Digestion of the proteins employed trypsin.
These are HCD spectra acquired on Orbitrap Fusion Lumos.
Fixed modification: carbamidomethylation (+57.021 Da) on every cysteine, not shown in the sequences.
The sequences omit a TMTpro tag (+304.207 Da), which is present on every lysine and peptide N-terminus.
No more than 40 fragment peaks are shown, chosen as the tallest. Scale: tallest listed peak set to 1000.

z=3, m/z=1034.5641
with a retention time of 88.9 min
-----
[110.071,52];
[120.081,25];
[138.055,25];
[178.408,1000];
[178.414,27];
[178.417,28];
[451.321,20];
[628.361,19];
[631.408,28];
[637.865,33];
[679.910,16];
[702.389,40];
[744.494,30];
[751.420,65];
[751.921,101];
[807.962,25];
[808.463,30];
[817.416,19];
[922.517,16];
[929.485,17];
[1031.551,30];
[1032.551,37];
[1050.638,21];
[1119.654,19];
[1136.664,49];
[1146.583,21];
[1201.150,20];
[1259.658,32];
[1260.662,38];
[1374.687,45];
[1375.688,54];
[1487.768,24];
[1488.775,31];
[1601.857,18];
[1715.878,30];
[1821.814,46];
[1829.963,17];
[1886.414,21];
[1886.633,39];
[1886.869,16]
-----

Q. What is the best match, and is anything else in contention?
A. NLVLTGFSHIDLIDLDTIDVSNLNR
Conf.: confident, 99%
Other contenders: none close

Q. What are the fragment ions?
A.
- y_6, 702.389
- y_7, 817.416
- y_9, 1031.551
- y_10, 1146.583
- y_11, 1259.658
- y_12, 1374.687
- y_13, 1487.768
- y_15, 1715.878
- b_3, 631.408
- b_4, 744.494
- b_8, 1136.664
- b_11++, 751.420
- b_12++, 807.962
- b_9-H2O++, 628.361
- immonium H, 110.071
- immonium F, 120.081
- b_11++ 13C, 751.921
- b_12++ 13C, 808.463
- y_9 13C, 1032.551
- y_11 13C, 1260.662
- y_12 13C, 1375.688
- y_13 13C, 1488.775

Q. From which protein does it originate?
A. SUMO-activating enzyme subunit 2 (UBA2, Q9UBT2), residues 35 to 59.